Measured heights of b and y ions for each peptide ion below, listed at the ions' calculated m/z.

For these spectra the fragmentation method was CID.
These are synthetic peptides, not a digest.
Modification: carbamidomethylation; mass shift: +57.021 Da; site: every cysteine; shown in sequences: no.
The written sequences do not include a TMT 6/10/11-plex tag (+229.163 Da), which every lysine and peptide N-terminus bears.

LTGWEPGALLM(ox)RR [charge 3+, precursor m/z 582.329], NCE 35
<peaks>
m=465.271 i=100 "y8 2+"
m=816.445 i=86 "b5"
m=687.403 i=21 "b4"
m=701.867 i=14 "y12 2+"
</peaks>

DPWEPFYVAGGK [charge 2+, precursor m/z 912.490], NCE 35
<peaks>
m=1067.609 i=100 "y8"
m=757.372 i=64 "b4"
m=1479.783 i=48 "y11"
m=345.197 i=32 "b1"
m=561.356 i=25 "y4"
m=823.488 i=17 "y6"
m=490.319 i=14 "y3"
m=628.329 i=14 "b3"
m=660.424 i=14 "y5"
m=1263.625 i=11 "b8"
m=1164.556 i=10 "b7"
m=1196.651 i=10 "y9"
m=740.395 i=8 "y11 2+"
m=1001.493 i=7 "b6"
m=1334.662 i=7 "b9"
m=376.276 i=3 "y1"
m=433.297 i=3 "y2"
m=970.556 i=3 "y7"
m=1382.731 i=3 "y10"
m=442.250 i=2 "b2"
m=854.425 i=2 "b5"
m=1391.683 i=2 "b10"
m=1448.705 i=2 "b11"
</peaks>

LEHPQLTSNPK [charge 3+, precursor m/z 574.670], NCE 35
<peaks>
m=473.328 i=100 "y2"
m=609.356 i=94 "b3"
m=474.279 i=77 "b6 2+"
m=557.327 i=60 "y8 2+"
m=417.737 i=50 "b5 2+"
m=625.341 i=31 "b9 2+"
m=625.856 i=30 "y9 2+"
m=775.451 i=30 "y5"
m=674.403 i=29 "y4"
m=524.803 i=22 "b7 2+"
m=888.535 i=16 "y6"
m=587.371 i=15 "y3"
m=472.297 i=12 "b2"
m=376.276 i=11 "y1"
m=568.319 i=5 "b8 2+"
m=673.867 i=3 "b10 2+"
m=834.467 i=3 "b5"
m=237.168 i=2 "y2 2+"
m=305.182 i=2 "b3 2+"
m=508.801 i=2 "y7 2+"
m=294.189 i=1 "y3 2+"
m=343.254 i=1 "b1"
m=353.708 i=1 "b4 2+"
m=947.551 i=1 "b6"
</peaks>

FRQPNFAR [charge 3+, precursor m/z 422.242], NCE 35
<peaks>
m=545.803 i=100 "b7 2+"
m=604.320 i=59 "y5"
m=510.285 i=54 "b6 2+"
m=267.173 i=48 "b2 2+"
m=393.224 i=36 "y3"
m=331.203 i=33 "b3 2+"
m=175.119 i=26 "y1"
m=533.340 i=24 "b2"
m=436.751 i=22 "b5 2+"
m=246.156 i=21 "y2"
m=302.664 i=20 "y5 2+"
m=377.239 i=15 "b1"
m=507.267 i=15 "y4"
m=732.379 i=8 "y6"
m=379.729 i=3 "b4 2+"
m=444.744 i=3 "y7 2+"
m=254.137 i=2 "y4 2+"
m=366.693 i=2 "y6 2+"
</peaks>

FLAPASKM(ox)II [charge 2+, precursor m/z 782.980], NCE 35
<peaks>
m=561.360 i=100 "b3"
m=1004.601 i=77 "y7"
m=717.433 i=58 "b9 2+"
m=490.323 i=53 "b2"
m=377.239 i=28 "b1"
m=1075.638 i=26 "y8"
m=660.891 i=21 "b8 2+"
m=587.373 i=16 "b7 2+"
m=1188.722 i=15 "y9"
m=658.413 i=13 "b4"
m=729.450 i=6 "b5"
m=836.511 i=5 "y5"
m=502.804 i=4 "y7 2+"
m=749.479 i=3 "y4"
m=816.482 i=3 "b6"
m=907.548 i=2 "y6"
m=1173.740 i=1 "b7"
</peaks>

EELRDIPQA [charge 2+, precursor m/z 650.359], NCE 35
<peaks>
m=436.737 i=100 "b5 2+"
m=605.835 i=64 "b8 2+"
m=872.468 i=45 "b5"
m=812.462 i=32 "y7"
m=488.255 i=28 "b2"
m=315.166 i=24 "y3"
m=428.250 i=20 "y4"
m=493.279 i=18 "b6 2+"
m=541.806 i=16 "b7 2+"
m=985.552 i=15 "b6"
m=941.505 i=11 "y8"
m=359.213 i=9 "b1"
m=601.339 i=8 "b3"
m=379.224 i=7 "b4 2+"
m=699.378 i=3 "y6"
m=757.441 i=3 "b4"
m=218.114 i=1 "y2"
m=406.735 i=1 "y7 2+"
m=471.256 i=1 "y8 2+"
</peaks>

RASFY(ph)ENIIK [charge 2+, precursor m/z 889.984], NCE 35
<peaks>
m=376.276 i=100 "y1"
m=1403.692 i=95 "b9"
m=489.360 i=65 "y2"
m=1393.697 i=60 "y9"
m=1322.660 i=47 "y8"
m=386.271 i=41 "b1"
m=716.487 i=39 "y4"
m=1290.608 i=39 "b8"
m=457.308 i=29 "b2"
m=845.529 i=29 "y5"
m=602.444 i=26 "y3"
m=1063.481 i=22 "b6"
m=1177.524 i=22 "b7"
m=1088.559 i=18 "y6"
m=1235.627 i=17 "y7"
m=691.409 i=15 "b4"
m=544.340 i=14 "b3"
m=645.808 i=13 "b8 2+"
m=589.266 i=8 "b7 2+"
m=532.244 i=4 "b6 2+"
m=544.783 i=4 "y6 2+"
m=661.833 i=4 "y8 2+"
m=934.439 i=4 "b5"
m=618.317 i=2 "y7 2+"
m=697.352 i=2 "y9 2+"
m=702.350 i=2 "b9 2+"
</peaks>

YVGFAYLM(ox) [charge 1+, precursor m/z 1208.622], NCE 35
<peaks>
m=1043.576 i=100 "b7"
m=930.492 i=85 "b6"
m=767.429 i=54 "b5"
m=696.392 i=29 "b4"
m=492.302 i=14 "b2"
m=549.323 i=12 "b3"
m=393.234 i=7 "b1"
m=816.396 i=5 "y7"
m=717.328 i=1 "y6"
</peaks>

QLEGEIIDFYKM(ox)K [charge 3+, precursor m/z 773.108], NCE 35
<peaks>
m=595.854 i=100 "y5 2+"
m=1127.615 i=100 "b8"
m=600.355 i=33 "b3"
m=898.006 i=33 "b11 2+"
m=980.547 i=33 "y12 2+"
m=1012.588 i=33 "b7"
m=358.229 i=17 "b1"
m=786.419 i=17 "b5"
m=859.484 i=17 "y10 2+"
m=899.504 i=17 "b6"
</peaks>

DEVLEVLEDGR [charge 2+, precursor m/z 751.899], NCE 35
<peaks>
m=1271.657 i=100 "b9"
m=815.435 i=81 "b5"
m=914.503 i=58 "b6"
m=474.240 i=51 "b2"
m=232.140 i=48 "y2"
m=688.362 i=41 "y6"
m=573.308 i=34 "b3"
m=686.392 i=32 "b4"
m=1029.557 i=31 "y9"
m=930.489 i=29 "y8"
m=1156.630 i=27 "b8"
m=345.197 i=26 "b1"
m=1027.587 i=26 "b7"
m=1158.600 i=25 "y10"
m=817.405 i=15 "y7"
m=347.167 i=14 "y3"
m=589.294 i=11 "y5"
m=1328.678 i=7 "b10"
m=476.210 i=5 "y4"
m=515.282 i=1 "y9 2+"
</peaks>

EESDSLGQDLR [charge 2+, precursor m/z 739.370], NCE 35
<peaks>
m=1190.537 i=100 "b9"
m=288.203 i=65 "y2"
m=690.314 i=64 "b4"
m=788.426 i=58 "y7"
m=890.430 i=13 "b6"
m=488.255 i=11 "b2"
m=990.485 i=10 "y9"
m=777.346 i=8 "b5"
m=1119.528 i=8 "y10"
m=359.213 i=6 "b1"
m=1075.510 i=6 "b8"
m=1303.621 i=6 "b10"
m=947.452 i=5 "b7"
m=588.310 i=4 "y5"
m=575.287 i=3 "b3"
m=701.394 i=3 "y6"
m=903.453 i=2 "y8"
m=403.230 i=1 "y3"
</peaks>

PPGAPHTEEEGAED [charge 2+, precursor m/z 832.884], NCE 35
<peaks>
m=766.365 i=100 "b13 2+"
m=666.325 i=60 "b11 2+"
m=701.844 i=59 "b12 2+"
m=637.814 i=43 "b10 2+"
m=552.334 i=24 "b4"
m=573.293 i=20 "b9 2+"
m=786.446 i=16 "b6"
m=1016.536 i=11 "b8"
m=1113.433 i=11 "y10"
m=1145.579 i=9 "b9"
m=508.772 i=8 "b8 2+"
m=887.494 i=7 "b7"
m=444.250 i=4 "b7 2+"
m=649.387 i=4 "b5"
m=481.297 i=3 "b3"
m=520.189 i=2 "y5"
m=778.274 i=2 "y7"
m=879.321 i=2 "y8"
m=1274.621 i=2 "b10"
m=1184.470 i=1 "y11"
m=1338.544 i=1 "y13"
</peaks>